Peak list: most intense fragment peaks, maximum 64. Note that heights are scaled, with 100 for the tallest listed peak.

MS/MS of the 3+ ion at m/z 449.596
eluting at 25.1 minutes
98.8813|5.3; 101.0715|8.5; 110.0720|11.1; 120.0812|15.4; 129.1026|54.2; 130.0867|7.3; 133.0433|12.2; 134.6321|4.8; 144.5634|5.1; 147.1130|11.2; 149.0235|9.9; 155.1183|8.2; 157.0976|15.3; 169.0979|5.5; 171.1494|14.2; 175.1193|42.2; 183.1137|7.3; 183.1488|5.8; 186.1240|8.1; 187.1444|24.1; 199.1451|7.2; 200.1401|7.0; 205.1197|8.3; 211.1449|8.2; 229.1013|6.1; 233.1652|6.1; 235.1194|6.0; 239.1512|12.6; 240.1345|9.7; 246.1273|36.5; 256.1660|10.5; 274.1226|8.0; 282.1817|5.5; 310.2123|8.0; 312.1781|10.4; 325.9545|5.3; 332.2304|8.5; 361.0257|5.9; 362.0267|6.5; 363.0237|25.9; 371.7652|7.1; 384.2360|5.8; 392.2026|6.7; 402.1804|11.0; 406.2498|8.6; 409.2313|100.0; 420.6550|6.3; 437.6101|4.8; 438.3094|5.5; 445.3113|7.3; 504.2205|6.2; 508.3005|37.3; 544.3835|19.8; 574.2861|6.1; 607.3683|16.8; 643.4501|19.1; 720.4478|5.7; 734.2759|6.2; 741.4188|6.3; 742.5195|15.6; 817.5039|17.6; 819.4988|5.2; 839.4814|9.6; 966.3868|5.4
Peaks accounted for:
| m/z | ion |
|---|---|
| 175.1193 | y1 |
| 312.1781 | y2 |
| 409.2313 | y3 |
| 205.1197 | y3^2+ |
| 508.3005 | y4 |
| 607.3683 | y5 |
| 720.4478 | y6 |
| 817.5039 | y7 |
| 274.1226 | b2 |
| 402.1804 | b3 |
| 839.4814 | b7 |
| 392.2026 | y3-17 |
| 133.0433 | a1 |
| 246.1273 | a2 |
| 171.1494 | internal VV-28 |
| 183.1488 | internal PL-28 |
| 199.1451 | internal VV |
| 211.1449 | internal PL |
| 235.1194 | internal PH |
| 310.2123 | internal PLV |
| 438.3094 | internal KPLV |
| 101.0715 | imm Q |
| 110.0720 | imm H |
Call: C[Carbamidomethyl]LQKPLVVPHR [confident, 99%]
Molecular formula: C60H103N19O14S; Matched intensity: 49%; Bonds covered: 9 of 10; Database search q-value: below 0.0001; Observed mass: 1345.766 Da; Order not fixed by the main ion series: C1-L2

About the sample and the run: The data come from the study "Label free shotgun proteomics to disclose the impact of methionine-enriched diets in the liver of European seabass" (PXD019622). Derived from Dicentrarchus labrax. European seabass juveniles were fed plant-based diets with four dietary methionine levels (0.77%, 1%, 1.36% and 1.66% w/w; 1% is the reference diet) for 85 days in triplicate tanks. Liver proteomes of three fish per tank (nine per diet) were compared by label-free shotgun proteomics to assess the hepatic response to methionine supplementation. The sample: material: liver; time: 85 days of feeding. The peptides come from proteins digested with trypsin. Instrument: Q Exactive.